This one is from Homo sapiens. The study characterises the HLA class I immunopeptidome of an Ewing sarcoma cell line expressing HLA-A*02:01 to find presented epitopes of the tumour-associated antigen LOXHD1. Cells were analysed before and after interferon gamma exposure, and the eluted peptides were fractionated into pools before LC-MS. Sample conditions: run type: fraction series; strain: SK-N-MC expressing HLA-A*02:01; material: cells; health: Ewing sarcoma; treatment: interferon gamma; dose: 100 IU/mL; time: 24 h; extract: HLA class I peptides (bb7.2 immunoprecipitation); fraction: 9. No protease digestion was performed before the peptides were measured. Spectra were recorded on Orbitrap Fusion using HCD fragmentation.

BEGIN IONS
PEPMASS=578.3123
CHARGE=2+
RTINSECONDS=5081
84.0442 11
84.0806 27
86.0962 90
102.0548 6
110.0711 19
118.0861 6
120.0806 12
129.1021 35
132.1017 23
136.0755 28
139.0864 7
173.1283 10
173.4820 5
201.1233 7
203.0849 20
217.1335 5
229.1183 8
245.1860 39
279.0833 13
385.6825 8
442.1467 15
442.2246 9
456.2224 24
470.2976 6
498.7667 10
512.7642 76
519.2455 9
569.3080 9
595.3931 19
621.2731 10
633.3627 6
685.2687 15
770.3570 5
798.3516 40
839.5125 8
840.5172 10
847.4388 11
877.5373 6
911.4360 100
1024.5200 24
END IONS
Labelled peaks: 132.10 = y1 | 245.19 = y2 | 877.54 = y7 | 279.08 = b2 | 442.15 = b3 | 685.27 = b5 | 798.35 = b6 | 911.44 = b7 | 456.22 = b7(2+) | 1024.52 = b8 | 512.76 = b8(2+) | 621.27 = b5-CH4SO | 847.44 = b7-CH4SO | 770.36 = a6 | 569.31 = precursor-H2O(2+) | 201.12 = internal-DI-CO | 229.12 = internal-DI | 470.30 = internal-KDIL | 84.08 = imm(K-NH3) | 86.10 = imm(L/I) | 136.08 = imm(Y)
Match: M[+15.9949]MYKDILLL 70%; alternatively MM[+15.9949]YKDILLL 25%
The peaks do not settle the modification site.
Source protein: Hepatocyte nuclear factor 4-gamma (HNF4G, Q14541)
Residues: 189-197
Organism: Homo sapiens